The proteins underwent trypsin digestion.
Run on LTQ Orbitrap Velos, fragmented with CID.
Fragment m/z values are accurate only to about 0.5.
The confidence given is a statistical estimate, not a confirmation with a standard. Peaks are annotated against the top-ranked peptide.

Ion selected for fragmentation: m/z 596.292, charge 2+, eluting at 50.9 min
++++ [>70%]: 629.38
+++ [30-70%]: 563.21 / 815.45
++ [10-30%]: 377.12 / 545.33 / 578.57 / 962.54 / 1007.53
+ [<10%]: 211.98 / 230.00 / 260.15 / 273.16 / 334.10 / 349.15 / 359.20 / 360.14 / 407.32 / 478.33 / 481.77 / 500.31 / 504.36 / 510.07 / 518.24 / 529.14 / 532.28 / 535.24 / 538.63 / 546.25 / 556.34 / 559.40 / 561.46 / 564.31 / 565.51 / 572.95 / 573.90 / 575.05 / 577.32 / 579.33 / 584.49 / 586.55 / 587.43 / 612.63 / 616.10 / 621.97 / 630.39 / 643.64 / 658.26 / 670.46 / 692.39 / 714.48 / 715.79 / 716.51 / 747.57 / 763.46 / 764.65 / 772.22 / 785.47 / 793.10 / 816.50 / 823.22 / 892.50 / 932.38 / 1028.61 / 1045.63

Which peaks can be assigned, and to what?
532.28 -> y5, 629.38 -> y6 +P, 815.45 -> y7 +W, 962.54 -> y8 +F, 481.77 -> y8²⁺, 230.00 -> b2 +DN, 377.12 -> b3 +F, 563.21 -> b4 +W, 932.38 -> b8, 360.14 -> b3-NH3, 545.33 -> b4-H2O, 349.15 -> a3, 535.24 -> a4, 587.43 -> parent-H2O²⁺, 564.31 -> b4+i, 630.39 -> y6+i, 816.50 -> y7+i

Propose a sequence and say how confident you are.
- DNFWPSNAIK	99%

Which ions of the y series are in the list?
y5, y6, y7 and y8.

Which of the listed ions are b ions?
b2, b3, b4 and b8.